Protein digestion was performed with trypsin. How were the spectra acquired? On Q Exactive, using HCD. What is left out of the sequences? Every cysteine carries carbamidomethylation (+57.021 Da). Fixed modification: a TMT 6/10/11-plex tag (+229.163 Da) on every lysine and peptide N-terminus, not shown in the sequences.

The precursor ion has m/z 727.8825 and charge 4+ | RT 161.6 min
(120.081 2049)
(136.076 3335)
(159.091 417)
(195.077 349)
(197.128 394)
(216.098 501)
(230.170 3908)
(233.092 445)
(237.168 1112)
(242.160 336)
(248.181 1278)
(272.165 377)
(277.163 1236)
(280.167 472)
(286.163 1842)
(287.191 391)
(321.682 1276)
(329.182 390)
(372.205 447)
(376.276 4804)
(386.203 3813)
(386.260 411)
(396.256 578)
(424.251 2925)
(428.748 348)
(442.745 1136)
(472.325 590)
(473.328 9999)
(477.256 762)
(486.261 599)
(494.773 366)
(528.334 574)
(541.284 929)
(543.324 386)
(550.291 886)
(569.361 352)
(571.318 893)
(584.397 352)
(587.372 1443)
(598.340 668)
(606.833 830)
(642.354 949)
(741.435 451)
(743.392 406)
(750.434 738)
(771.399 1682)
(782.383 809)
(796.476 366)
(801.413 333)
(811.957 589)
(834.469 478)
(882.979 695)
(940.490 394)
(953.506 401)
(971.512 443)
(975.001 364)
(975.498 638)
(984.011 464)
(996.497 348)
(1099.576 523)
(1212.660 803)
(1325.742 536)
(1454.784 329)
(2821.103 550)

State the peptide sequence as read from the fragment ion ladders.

The uncharged mass of the precursor at m/z 727.8825 (4+) is 2907.501 Da.

Starting from water plus a proton (19.018), the y series reads from the C-terminus:
y1 376.276: +357.258 = K(+229.16)
y2 473.328: +97.052 = P
y3 587.372: +114.044 = N
y4 750.434: +163.062 = Y
MH+ - last y ion: 2158.07 = a gap, left open

Start at 1.007 (a proton) and follow the b series from the N-terminus:
b1 287.191: +286.184 = G with the terminal +229.16
b2 424.251: +137.060 = H
b3 571.318: +147.067 = F
b4 642.354: +71.036 = A
b5 771.399: +129.045 = E
b7 971.512: +200.113 = maybe L/I + S, or T + V; order not shown
b8 1099.576: +128.064 = Q
b9 1212.660: +113.084 = L/I
b10 1325.742: +113.082 = L/I
b11 1454.784: +129.042 = E

From b 1454.784, y 750.434 and the neutral mass: 704.30 = a gap, left open

Result: GHFAE[200.113 Da]QLLE[704.30 Da]YNPK, incomplete where a mass is shown. Mass does not tell L from I, so L stands for either.

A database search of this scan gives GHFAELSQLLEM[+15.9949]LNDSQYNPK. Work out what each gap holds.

Gap 200.113 -> LS (200.116)
Gap 704.30 -> M[+15.9949]LNDSQ (704.280)
The peptide's calculated mass is 2907.484 Da.

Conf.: 0.90
Identified fragments: 120.08 immonium F, 136.08 immonium Y, 216.10 SQ internal, 230.17 whole tag, 237.17 y2++, 286.16 b3++, 287.19 b1, 321.68 b4++, 329.18 LSQ internal, 376.28 y1, 386.20 b5++, 396.26 a2, 424.25 b2, 442.75 b6++, 473.33 y2, 477.26 b7-H2O++, 486.26 b7++, 541.28 b8-H2O++, 543.32 a3, 550.29 b8++, 569.36 y3-H2O, 571.32 b3, 587.37 y3, 606.83 b9++, 642.35 b4, 750.43 y4, 771.40 b5, 801.41 b12++, 953.51 b7-H2O, 971.51 b7, 1099.58 b8, 1212.66 b9, 1325.74 b10, 1454.78 b11